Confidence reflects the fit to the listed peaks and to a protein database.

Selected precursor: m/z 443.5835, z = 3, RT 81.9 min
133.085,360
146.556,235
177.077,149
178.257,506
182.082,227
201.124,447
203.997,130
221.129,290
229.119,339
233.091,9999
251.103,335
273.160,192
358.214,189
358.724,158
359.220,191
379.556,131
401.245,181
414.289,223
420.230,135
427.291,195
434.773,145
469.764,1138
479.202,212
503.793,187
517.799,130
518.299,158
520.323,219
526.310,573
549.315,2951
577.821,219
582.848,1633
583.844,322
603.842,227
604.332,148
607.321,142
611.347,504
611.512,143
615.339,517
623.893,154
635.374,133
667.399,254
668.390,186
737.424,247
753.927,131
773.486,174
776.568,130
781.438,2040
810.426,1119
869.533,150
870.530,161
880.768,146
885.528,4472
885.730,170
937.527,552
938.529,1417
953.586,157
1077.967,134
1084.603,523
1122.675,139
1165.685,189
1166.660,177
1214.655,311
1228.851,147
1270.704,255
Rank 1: VEFRNFKIIY
Match probability: 0.99
Elemental formula: C65H97N15O15
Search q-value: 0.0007
Protein's organism: Homo sapiens
Neutral mass: 1327.729 Da
Residues whose order the peaks leave open: none
Interpreted peaks:
mz,ion
182.08,y1
201.12,a2
229.12,b2
469.76,c7++
517.80,b8++
518.30,b8++ M+1
520.32,z4
526.31,c8++
549.32,c4
582.85,c9++
607.32,z9++
615.34,y9++
667.40,z5
781.44,z6
810.43,c6
937.53,z7
938.53,c7
1084.60,z8
1214.66,z9+H

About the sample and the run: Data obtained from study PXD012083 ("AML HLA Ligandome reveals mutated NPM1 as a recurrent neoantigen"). This sample is of Homo sapiens origin. The study profiles HLA class I and class II (HLA-DR) ligandomes of primary acute myeloid leukemia tumor samples and two AML cell lines to look for endogenous neoantigens from recurrent shared mutations such as NPM1. Thirteen patient PBMC samples were each measured three times with complementary acquisition methods on an Orbitrap Elite, and the cell lines were measured on a Fusion Lumos. Recorded for this sample: clinical group: acute myeloid leukemia; extract: HLA-bound peptides (immunoprecipitation). Protease digestion: not performed. Spectra were acquired by EThcD fragmentation.